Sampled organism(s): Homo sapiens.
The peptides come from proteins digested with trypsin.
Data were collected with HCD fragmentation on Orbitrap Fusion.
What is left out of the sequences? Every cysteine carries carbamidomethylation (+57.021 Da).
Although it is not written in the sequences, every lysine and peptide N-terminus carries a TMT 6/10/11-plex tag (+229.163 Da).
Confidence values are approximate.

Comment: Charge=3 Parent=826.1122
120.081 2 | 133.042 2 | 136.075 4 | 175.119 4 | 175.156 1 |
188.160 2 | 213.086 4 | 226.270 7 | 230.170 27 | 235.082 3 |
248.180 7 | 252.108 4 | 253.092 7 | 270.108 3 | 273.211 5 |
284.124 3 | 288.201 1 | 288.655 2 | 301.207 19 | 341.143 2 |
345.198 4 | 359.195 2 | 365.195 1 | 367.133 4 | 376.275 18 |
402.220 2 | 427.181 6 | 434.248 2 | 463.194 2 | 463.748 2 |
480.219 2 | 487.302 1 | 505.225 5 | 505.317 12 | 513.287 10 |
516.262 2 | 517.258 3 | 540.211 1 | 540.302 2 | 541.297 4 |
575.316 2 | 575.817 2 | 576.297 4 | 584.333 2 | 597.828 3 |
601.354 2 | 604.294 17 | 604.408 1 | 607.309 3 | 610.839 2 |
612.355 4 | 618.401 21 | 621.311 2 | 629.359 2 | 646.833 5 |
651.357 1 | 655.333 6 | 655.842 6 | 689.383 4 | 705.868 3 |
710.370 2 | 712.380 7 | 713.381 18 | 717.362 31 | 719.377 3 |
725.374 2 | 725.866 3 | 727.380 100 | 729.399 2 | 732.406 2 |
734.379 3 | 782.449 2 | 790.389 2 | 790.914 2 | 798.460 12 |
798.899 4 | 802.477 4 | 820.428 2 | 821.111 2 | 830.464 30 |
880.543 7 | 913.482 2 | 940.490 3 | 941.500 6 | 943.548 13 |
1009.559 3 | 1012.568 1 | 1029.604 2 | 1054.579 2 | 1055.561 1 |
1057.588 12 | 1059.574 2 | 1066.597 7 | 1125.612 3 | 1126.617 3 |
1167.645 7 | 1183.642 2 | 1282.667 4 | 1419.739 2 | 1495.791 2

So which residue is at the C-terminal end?
Lysine, written K.

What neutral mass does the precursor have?
The calculation (m/z − 1.00728) × 3 returns 2475.315 Da.

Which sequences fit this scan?
1. DCVLIINHDTGEYVLEK (firm, 99%)

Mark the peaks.
133.042 (imm C(cam)) | 136.075 (imm Y) | 230.170 (cleaved tag) | 345.198 (b1) | 365.195 (int(INH)) | 367.133 (int(NHD)) | 376.275 (y1) | 480.219 (int(INHD)) | 487.302 (y2-H2O) | 505.225 (b2) | 505.317 (y2) | 575.316 (y8-H2O++) | 575.817 (y8-NH3++) | 576.297 (a3) | 584.333 (y8++) | 597.828 (b8++) | 604.294 (b3) | 618.401 (y3) | 646.833 (b9-NH3++) | 655.333 (b9++) | 705.868 (b10++) | 710.370 (y10++) | 725.374 (b11-H2O++) | 725.866 (b11-NH3++) | 734.379 (b11++) | 790.389 (b12-NH3++) | 798.899 (b12++) | 820.428 (prec-NH3+++) | 830.464 (b5) | 880.543 (y5) | 943.548 (b6) | 1057.588 (b7) | 1066.597 (y7) | 1167.645 (y8) | 1282.667 (y9) | 1419.739 (y10)

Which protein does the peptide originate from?
ELL-associated factor 1 (EAF1, Q96JC9), residues 85 to 101.

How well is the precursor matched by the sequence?
The mass error is +2.5 ppm, as the calculated m/z is 826.1101.

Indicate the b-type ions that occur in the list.
b1, b2, b3, b5, b6, b7, b8, b9, b10, b11 and b12.